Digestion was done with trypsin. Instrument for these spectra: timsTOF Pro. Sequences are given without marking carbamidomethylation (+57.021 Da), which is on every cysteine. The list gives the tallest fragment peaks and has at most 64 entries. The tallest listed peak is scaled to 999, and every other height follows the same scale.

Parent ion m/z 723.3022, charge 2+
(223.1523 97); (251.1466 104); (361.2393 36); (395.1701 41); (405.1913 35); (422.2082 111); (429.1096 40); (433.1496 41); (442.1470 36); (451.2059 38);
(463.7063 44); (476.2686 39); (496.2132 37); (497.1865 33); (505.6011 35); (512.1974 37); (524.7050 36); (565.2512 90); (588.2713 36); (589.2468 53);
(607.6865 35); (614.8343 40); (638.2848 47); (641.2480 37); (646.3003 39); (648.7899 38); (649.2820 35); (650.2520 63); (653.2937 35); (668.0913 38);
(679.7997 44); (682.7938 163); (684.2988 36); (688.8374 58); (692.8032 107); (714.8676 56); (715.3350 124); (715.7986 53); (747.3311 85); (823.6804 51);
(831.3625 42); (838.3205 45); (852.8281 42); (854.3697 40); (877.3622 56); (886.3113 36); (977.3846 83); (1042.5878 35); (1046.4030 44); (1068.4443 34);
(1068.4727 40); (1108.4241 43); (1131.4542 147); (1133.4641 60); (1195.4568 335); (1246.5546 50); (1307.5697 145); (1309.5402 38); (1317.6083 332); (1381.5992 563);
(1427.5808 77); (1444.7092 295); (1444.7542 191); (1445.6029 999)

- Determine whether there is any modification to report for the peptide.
  Yes, the peptide is modified: oxidation on M8 and oxidation on M10.

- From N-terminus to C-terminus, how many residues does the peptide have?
  Residues: 11.

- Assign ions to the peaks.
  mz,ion
422.2082,y3 +QM[Oxidation]K
977.3846,y7
1108.4241,y8 +M
1195.4568,y9 +S
251.1466,b2 +HI
877.3622,b7
650.2520,b10 2+ +M[Oxidation]QM[Oxidation]
1131.4542,y9-CH4SO
451.2059,b4-H2O
565.2512,b5-H2O
641.2480,b10-H2O 2+
223.1523,a2
1445.6029,precursor

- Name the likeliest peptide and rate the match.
  HISMNYMM[Oxidation]QM[Oxidation]K - very likely, 90% / HISMNYM[Oxidation]MQM[Oxidation]K - long shot, 5%
Same sequence; the site is what is uncertain.

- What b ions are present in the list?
  b2, b7 and b10.